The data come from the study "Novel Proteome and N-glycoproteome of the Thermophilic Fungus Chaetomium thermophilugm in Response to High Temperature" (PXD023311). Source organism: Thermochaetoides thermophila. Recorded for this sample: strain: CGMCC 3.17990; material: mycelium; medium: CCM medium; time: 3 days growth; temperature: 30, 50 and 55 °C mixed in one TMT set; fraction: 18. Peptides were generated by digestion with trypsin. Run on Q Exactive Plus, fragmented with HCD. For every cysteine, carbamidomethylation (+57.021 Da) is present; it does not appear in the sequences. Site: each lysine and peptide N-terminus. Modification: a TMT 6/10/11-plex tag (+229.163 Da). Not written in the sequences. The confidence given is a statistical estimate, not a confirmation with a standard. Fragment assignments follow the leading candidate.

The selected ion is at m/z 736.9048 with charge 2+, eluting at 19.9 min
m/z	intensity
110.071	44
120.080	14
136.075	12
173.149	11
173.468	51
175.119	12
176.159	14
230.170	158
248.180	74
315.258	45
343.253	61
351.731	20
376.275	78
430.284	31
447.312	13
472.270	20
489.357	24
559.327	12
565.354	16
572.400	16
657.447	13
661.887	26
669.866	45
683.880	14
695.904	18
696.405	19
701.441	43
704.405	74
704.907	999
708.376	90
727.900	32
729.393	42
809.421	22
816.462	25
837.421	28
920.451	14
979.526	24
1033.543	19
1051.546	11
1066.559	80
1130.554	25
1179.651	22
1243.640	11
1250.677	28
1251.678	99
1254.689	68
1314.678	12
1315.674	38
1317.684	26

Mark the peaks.
parent-CH4SO++ 704.91, cleaved tag 230.17, b4+ 708.38, y7-CH4SO+ 1066.56, y1+ 376.28, b1+ 343.25, a1+ 315.26, y4-CH4SO+ 701.44, parent-H2O++ 727.90, b2+ 430.28, b5+ 837.42, y5-CH4SO+ 816.46, y7+ 1130.55, y6-CH4SO+ 979.53, y2+ 489.36, a5+ 809.42, b7-CH4SO+ 1033.54, a3+ 565.35, b6-CH4SO+ 920.45, immonium Y 136.08

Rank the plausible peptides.
ISYDEM(+15.99)LK [0.99]